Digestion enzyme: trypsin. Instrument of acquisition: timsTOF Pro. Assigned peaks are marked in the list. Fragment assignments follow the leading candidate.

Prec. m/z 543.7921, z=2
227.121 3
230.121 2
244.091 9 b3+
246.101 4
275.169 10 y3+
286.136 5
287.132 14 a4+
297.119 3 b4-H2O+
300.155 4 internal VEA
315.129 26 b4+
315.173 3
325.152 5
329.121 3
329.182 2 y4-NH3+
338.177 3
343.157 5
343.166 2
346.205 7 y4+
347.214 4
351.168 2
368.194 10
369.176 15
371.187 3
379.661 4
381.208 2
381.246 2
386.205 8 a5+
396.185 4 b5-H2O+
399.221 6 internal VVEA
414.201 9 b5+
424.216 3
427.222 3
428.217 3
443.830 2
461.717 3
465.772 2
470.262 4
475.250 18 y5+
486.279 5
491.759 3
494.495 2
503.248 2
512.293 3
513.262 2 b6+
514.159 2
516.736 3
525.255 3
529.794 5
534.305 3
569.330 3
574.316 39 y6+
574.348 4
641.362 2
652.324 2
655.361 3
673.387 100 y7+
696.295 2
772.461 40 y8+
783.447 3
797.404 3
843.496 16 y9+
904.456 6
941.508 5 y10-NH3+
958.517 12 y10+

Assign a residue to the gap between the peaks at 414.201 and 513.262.
Gap of 99.061 observed, consistent with residue mass 99.068 for valine (V).

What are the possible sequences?
GADAVVVEAAGK
Chance of being right: 0.99

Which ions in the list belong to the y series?
y3, y4, y5, y6, y7, y8, y9 and y10.

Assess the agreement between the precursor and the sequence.
That is an error of -1.9 ppm, since the calculated m/z is 543.7931.

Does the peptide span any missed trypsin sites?
Zero.

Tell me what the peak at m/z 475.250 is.
m/z 475.250 is y5+: the last 5 residues (EAAGK), charge 1+.